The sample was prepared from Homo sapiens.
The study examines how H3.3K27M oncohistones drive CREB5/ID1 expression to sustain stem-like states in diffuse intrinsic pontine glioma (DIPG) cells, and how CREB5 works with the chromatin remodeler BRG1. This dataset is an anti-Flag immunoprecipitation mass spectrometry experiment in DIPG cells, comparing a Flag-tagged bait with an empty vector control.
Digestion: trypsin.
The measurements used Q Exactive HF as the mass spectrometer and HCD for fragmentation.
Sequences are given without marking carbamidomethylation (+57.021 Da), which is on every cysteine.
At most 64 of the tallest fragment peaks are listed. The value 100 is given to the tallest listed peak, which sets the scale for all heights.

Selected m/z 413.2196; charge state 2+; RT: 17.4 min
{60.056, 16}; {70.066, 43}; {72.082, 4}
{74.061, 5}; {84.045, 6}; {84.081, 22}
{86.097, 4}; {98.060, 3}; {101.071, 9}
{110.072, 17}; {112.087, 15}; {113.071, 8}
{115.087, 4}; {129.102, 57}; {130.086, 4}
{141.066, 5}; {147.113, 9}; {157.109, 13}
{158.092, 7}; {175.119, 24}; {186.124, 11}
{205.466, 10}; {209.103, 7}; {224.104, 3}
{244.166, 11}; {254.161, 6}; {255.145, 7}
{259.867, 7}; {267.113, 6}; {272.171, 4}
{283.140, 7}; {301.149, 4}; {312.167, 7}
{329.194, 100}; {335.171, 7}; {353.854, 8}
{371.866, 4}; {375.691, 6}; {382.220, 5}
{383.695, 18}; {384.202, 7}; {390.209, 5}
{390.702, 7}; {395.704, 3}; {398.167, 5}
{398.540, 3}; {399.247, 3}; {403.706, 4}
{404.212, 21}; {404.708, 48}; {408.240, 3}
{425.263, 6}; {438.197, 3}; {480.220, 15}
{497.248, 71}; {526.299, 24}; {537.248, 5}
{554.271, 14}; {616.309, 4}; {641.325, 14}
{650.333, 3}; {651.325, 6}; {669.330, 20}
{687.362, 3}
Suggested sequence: RPQDGPR
Match confidence: confident, 99%
Formula: C33H56N14O11
Precursor mass error: -0.8 ppm
Bond coverage: 6 of 6
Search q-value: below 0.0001
Protein: Histone-lysine N-methyltransferase SETD1A (SETD1A, O15047)
Species: Homo sapiens
Observed mass: 824.425 Da
Order taken from the database: none
Peaks accounted for:
- imm. P, 70.07
- imm. Q-NH3, 84.05
- imm. Q, 101.07
- imm. R-NH3, 112.09
- y1-H2O, 157.11
- y1-NH3, 158.09
- y1, 175.12
- b2, 254.16
- y2-NH3, 255.15
- y2, 272.17
- y3-NH3, 312.17
- y3, 329.19
- y6 2+, 335.17
- b3, 382.22
- int PQDG, 398.17
- precursor-H2O 2+, 404.21
- precursor-NH3 2+, 404.71
- b4-NH3, 480.22
- b4, 497.25
- b5-NH3, 537.25
- b5, 554.27
- b6, 651.33
- y6, 669.33